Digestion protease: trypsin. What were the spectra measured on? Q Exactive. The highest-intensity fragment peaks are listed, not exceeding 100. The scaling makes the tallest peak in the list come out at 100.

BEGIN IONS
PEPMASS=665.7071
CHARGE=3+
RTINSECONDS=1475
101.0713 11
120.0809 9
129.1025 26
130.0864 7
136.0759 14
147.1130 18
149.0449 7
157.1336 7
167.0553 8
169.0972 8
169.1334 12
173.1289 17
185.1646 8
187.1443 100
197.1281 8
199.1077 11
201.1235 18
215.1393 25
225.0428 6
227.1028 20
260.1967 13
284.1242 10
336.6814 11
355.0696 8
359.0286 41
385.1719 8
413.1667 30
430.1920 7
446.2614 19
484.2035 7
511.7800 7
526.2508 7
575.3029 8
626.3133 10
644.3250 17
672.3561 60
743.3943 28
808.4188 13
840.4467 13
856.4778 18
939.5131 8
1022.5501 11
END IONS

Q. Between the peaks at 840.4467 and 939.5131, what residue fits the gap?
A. A difference of 99.0664 is observed; it matches valine (V), residue mass 99.0684.

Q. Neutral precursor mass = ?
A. (m/z − 1.00728) × 3 = 1994.099 Da.

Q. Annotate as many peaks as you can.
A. 129.1025 is y1-H2O, 130.0864 is y1-NH3, 147.1130 is y1, 169.0972 is int(AP), 173.1289 is int(VT-CO), 187.1443 is a2, 197.1281 is b2-H2O, 199.1077 is int(PE-CO), 201.1235 is int(VT), 215.1393 is b2, 227.1028 is int(PE), 260.1967 is y2, 284.1242 is int(PEG), 336.6814 is y6++, 413.1667 is int(PEGE), 430.1920 is int(DDKA), 446.2614 is y4, 511.7800 is b10-H2O++, 526.2508 is int(PEGEL), 575.3029 is y5, 626.3133 is b6-H2O, 644.3250 is b6, 672.3561 is y6, 743.3943 is y7, 840.4467 is b8, 856.4778 is y8, 939.5131 is b9, 1022.5501 is b10-H2O

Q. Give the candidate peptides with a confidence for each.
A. TIDDKAPVVTVIAPEGELK
ID confidence: confident, 99%

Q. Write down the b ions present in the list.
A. b2, b6, b8 and b9.

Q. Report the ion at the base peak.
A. m/z 187.1443, ion a2, the first 2 residues (TI), charge 1+, minus CO.

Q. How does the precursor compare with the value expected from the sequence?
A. Expected m/z 665.7051; deviation +3.0 ppm.